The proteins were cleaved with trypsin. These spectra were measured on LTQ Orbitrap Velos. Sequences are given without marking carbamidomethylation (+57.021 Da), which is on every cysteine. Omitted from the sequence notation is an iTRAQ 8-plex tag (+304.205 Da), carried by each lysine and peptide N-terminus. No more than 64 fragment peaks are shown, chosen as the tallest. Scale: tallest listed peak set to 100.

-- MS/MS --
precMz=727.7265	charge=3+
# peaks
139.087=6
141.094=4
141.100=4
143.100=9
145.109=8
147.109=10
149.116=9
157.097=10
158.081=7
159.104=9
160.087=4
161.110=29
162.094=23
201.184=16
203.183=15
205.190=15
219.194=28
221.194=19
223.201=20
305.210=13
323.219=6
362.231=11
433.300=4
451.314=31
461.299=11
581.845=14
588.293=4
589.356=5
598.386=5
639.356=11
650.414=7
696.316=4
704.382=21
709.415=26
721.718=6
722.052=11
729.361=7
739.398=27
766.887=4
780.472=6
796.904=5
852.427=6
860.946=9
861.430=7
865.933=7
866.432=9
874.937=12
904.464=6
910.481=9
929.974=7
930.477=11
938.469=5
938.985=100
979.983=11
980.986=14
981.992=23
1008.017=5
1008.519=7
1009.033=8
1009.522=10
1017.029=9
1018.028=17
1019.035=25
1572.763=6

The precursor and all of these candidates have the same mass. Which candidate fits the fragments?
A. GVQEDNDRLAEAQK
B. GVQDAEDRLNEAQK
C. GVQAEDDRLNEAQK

It's B: GVQDAEDRLNEAQK.

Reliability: very strong, 99%
Assignments: 305.210 (cleaved tag), 362.231 (b1), 433.300 (a2), 451.314 (y1), 461.299 (b2), 581.845 (y7^2), 588.293 (b8^2), 589.356 (b3), 639.356 (y8^2), 650.414 (y3), 704.382 (b4), 721.718 (parent-H2O^3), 722.052 (parent-NH3^3), 739.398 (y10^2), 796.904 (y11^2), 852.427 (y12-NH3^2), 860.946 (y12^2), 865.933 (b13^2), 866.432 (b13^2+i), 904.464 (b6), 910.481 (y13^2)